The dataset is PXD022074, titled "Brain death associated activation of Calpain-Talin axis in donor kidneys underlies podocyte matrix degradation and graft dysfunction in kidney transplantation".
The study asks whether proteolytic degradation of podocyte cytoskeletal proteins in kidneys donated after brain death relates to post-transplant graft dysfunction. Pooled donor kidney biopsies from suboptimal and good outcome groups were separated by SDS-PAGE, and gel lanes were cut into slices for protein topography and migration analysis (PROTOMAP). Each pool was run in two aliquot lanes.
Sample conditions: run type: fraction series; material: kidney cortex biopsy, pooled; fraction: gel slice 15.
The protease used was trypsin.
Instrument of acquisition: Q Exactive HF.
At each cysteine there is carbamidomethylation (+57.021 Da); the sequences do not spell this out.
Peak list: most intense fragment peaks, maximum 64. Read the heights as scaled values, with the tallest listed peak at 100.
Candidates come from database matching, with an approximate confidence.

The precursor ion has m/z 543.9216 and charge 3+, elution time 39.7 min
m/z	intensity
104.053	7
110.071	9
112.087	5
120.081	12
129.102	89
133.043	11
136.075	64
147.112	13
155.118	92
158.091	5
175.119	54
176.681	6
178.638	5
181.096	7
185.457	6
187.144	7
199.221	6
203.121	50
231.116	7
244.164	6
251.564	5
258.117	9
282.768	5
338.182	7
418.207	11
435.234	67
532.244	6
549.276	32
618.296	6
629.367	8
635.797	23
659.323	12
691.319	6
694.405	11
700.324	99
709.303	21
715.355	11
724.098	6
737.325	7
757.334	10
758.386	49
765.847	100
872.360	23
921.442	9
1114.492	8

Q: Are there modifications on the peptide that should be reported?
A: No.

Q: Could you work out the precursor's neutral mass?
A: By the relation M = (m/z − 1.00728) × 3, M is 1628.743 Da.

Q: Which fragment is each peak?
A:
y1 +R: 175.119
y2 +Y: 338.182
y3 +P: 435.234
y4 +N: 549.276
y5 +C: 709.303
y6 +Y: 872.360
y8 +LE: 1114.492
y9^2 +R: 635.797
y10^2 +E: 700.324
y11^2 +M: 765.847
b2 +VM: 231.116
b6: 758.386
b7 +Y: 921.442
y1-NH3: 158.091
y3-NH3: 418.207
y4-NH3: 532.244
y10-H2O^2: 691.319
y11-NH3^2: 757.334
a2: 203.121
immonium M: 104.053
immonium R-NH3: 112.087
immonium C(cam): 133.043
immonium Y: 136.075

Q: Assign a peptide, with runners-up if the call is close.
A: VMERLEYCNPYR
Est. probability: 99%

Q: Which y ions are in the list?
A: y1, y2, y3, y4, y5, y6, y8, y9, y10 and y11.

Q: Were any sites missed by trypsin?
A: 1 left uncut: after R4.